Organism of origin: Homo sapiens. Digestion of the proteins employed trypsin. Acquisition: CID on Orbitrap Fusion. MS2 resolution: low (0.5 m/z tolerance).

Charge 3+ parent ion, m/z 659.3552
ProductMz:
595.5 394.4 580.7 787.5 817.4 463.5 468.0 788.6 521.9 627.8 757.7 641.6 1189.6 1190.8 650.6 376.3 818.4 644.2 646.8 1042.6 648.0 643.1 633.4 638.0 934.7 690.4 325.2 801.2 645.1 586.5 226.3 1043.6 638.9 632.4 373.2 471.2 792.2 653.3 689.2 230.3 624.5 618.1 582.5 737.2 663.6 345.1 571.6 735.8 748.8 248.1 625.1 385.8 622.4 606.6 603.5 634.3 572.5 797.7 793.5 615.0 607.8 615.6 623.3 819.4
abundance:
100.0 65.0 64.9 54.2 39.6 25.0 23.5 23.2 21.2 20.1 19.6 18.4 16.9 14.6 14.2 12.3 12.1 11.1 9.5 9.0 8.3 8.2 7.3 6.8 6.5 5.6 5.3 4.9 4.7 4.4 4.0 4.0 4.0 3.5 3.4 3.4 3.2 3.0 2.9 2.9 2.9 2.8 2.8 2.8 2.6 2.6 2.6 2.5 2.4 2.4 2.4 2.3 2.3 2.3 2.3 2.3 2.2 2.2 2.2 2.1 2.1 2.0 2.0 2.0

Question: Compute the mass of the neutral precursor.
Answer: 1975.044 Da, calculated as (m/z − 1.00728) × 3.

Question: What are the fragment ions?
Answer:
- y1+, 376.3
- y2+, 463.5
- y3+, 633.4
- y4+, 690.4
- y5+, 787.5
- y5++, 394.4
- y6+, 934.7
- y6++, 468.0
- y8++, 580.7
- b4+, 689.2
- b5+, 817.4
- b7+, 1042.6
- b7++, 521.9
- b8+, 1189.6
- b8++, 595.5
- b11++, 757.7
- b9++ or y9++, 644.2
- y3+ 13C, 634.3
- y5+ 13C, 788.6
- b5+ 13C, 818.4
- b7+ 13C, 1043.6

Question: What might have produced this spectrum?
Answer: (tmt)-ENSEQPQFPGK(ac)SK(tmt)
Certainty: 0.99